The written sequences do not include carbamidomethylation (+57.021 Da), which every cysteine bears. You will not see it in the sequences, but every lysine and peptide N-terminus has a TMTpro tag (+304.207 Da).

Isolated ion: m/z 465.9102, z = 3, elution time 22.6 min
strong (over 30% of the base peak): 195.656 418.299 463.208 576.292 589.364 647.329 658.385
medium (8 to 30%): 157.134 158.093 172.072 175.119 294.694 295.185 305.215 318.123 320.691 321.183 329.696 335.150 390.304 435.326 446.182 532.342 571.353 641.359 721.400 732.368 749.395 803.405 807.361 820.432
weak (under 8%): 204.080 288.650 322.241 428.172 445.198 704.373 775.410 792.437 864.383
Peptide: INGCAIQCR
How sure: secure
Other possibilities: none close
Modifications: only the fixed ones
Molecular formula: C50[13C]7H99N17[15N]2O17S2
Calculated mass: 1394.7083 Da
Error: +0.3 ppm
Matched intensity: 78%
Bonds covered: 8 of 8
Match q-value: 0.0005
Observed mass: 1394.709 Da
Matched peaks: 175.12 is y_1, 335.15 is y_2, 463.21 is y_3, 576.29 is y_4, 288.65 is y_4^2, 647.33 is y_5, 807.36 is y_6, 864.38 is y_7, 418.30 is b_1, 532.34 is b_2, 589.36 is b_3, 749.40 is b_4, 820.43 is b_5, 158.09 is y_1-NH3, 318.12 is y_2-NH3, 445.20 is y_3-H2O, 446.18 is y_3-NH3, 571.35 is b_3-H2O, 732.37 is b_4-NH3, 803.41 is b_5-NH3, 390.30 is a_1, 721.40 is a_4, 792.44 is a_5, 172.07 is int NG, 305.22 is intact tag

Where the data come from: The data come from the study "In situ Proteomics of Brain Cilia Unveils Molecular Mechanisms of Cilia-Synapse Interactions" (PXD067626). Biological source: Mus musculus. The sample: extract: streptavidin-enriched biotinylated proteins; fraction: fraction 8. The protein sample was treated with trypsin for digestion. Fragmentation was carried out by HCD.